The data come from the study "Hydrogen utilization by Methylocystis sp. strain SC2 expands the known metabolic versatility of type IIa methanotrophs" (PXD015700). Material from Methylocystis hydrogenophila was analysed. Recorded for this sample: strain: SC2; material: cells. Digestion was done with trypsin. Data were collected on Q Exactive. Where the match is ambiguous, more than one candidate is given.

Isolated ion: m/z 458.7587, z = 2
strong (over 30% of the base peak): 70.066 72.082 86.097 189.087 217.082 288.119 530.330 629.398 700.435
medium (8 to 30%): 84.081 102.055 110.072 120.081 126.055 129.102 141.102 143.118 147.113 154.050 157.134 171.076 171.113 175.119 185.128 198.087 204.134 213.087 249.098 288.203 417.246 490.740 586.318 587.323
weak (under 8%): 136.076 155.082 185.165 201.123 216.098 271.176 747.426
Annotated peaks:
b2	217.082
a2	189.087
y6	700.435
imm(L/I)	86.097
y4	530.330
b3	288.119
y5	629.398
imm(V)	72.082
y2	288.203
y1	175.119
AV-CO internal	143.118
y3	417.246
AV internal	171.113
imm(E)	102.055
y2-NH3	271.176
Proposed peptides: {"SEAVLELR": 0.99}
Modifications: none | Formula: C39H69N11O14 | Calculated monoisotopic mass: 915.5025 Da | Matched intensity: 68% | Backbone bonds with an ion: 6 of 7 | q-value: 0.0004 | Order taken from the database: S1-E2